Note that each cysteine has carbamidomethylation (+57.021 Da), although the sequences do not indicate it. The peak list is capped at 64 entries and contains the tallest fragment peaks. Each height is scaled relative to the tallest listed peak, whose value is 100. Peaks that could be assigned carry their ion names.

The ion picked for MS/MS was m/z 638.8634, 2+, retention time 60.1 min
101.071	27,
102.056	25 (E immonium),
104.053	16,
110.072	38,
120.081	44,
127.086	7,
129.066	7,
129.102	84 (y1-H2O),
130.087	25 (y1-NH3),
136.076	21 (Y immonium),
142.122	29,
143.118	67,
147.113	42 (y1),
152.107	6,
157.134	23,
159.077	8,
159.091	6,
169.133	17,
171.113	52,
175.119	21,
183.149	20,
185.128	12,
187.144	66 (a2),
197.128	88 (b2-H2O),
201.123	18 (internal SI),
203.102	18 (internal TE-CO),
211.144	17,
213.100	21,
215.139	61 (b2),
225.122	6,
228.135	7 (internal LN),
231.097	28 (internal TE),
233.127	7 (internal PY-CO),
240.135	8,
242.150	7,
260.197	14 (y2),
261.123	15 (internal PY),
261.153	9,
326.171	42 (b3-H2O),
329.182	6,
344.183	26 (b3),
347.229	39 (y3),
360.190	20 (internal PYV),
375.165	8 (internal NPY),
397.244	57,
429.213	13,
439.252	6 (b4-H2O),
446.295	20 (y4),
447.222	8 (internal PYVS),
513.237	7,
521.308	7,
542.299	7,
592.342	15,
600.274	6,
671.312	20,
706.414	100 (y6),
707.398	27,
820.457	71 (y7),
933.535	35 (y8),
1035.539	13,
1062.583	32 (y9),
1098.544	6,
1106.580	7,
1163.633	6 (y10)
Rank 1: LTELNPYVSIK (0.99)
Mods: none
Molecular formula: C59H97N13O18
Explained intensity: 59%
Bonds covered: 9 of 10
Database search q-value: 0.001
Source protein: Ubiquitin-activating enzyme E1 C-terminal domain-containing protein (DPMN_103395, A0A9D4H8D5)
Residues: 94-104

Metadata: Species of origin: Dreissena polymorpha. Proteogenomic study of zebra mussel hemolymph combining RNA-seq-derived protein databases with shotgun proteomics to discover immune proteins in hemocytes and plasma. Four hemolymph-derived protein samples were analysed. The proteins underwent trypsin digestion. Measured on Q Exactive.